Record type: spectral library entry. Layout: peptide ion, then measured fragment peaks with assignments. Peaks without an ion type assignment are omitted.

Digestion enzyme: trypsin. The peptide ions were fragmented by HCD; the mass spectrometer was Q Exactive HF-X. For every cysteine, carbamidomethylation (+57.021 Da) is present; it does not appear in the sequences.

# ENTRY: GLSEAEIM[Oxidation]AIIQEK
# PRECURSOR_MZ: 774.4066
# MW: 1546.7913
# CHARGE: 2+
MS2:
101.073, 17 "immonium Q"
102.057, 22 "immonium E"
104.055, 46 "immonium M"
129.104, 48 "y1-H2O"
130.088, 26 "y1-NH3"
143.120, 100 "a2"
147.115, 76 "y1"
171.115, 76 "b2"
240.137, 36 "b3-H2O"
258.149, 56 "b3"
276.159, 33 "y2"
288.124, 39 "internal-SEA"
332.169, 14 "internal-IM[Oxidation]A"
369.180, 26 "b4-H2O"
371.199, 16 "internal-IQE"
386.208, 30 "y3-H2O"
387.193, 42 "b4"
404.219, 59 "y3"
417.169, 20 "internal-SEAE"
440.220, 19 "b5-H2O"
458.231, 13 "b5"
517.306, 95 "y4"
630.393, 29 "y5"
701.429, 46 "y6"
784.469, 25 "y7-CH4SO"
848.466, 82 "y7"
961.551, 59 "y8"
1090.595, 65 "y9"
1097.634, 28 "y10-CH4SO"
1161.633, 55 "y10"
1377.701, 13 "y12"
Confidence in the match: strong, 90%